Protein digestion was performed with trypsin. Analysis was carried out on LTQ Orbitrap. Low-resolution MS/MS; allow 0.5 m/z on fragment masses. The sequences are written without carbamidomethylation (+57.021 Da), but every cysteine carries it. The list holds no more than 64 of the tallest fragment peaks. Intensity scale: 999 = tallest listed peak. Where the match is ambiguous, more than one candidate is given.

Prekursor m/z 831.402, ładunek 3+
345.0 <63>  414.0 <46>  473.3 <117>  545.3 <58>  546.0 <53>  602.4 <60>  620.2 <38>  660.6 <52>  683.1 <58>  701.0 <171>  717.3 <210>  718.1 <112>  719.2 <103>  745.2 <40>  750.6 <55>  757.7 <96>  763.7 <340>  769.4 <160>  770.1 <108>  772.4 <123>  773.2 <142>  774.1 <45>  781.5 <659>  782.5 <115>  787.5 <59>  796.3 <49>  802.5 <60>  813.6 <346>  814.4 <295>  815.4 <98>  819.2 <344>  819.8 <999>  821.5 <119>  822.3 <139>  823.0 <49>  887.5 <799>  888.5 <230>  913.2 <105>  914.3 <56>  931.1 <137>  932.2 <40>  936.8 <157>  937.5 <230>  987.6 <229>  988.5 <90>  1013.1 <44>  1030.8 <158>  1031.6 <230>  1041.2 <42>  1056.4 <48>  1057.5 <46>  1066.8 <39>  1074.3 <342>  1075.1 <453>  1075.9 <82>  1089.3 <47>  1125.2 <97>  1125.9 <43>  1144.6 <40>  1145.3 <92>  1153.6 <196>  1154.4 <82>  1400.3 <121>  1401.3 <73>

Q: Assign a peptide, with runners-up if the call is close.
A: DAGTSSTVLVQNDDGSAQTGDIGKR (high)

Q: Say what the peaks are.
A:
| m/z | ion |
|---|---|
| 345.0 | b4 |
| 414.0 | b5-H2O |
| 473.3 | y4 |
| 545.3 | y11(2+) |
| 602.4 | b7-H2O |
| 620.2 | b7 |
| 660.6 | y13(2+) |
| 717.3 | y14(2+) |
| 750.6 | y22(3+) |
| 769.4 | y23(3+) |
| 772.4 | y15-H2O(2+) |
| 781.5 | y15(2+) |
| 887.5 | y17(2+) |
| 987.6 | y19(2+) |
| 1074.3 | y21(2+) |
| 1125.2 | y22(2+) |
| 1144.6 | y23-H2O(2+) |
| 1153.6 | y23(2+) |

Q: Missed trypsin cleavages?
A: Missed after K24; count 1.

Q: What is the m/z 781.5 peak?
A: The peak at m/z 781.5 comes from y15(2+), that is, the last 15 residues (QNDDGSAQTGDIGKR), charge 2+.

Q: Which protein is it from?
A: Outer membrane protein assembly factor BamC (C0Q88_08240, A0A2N4TY73, Ralstonia pickettii), residues 364 to 388; number of other genes with the same peptide: 1.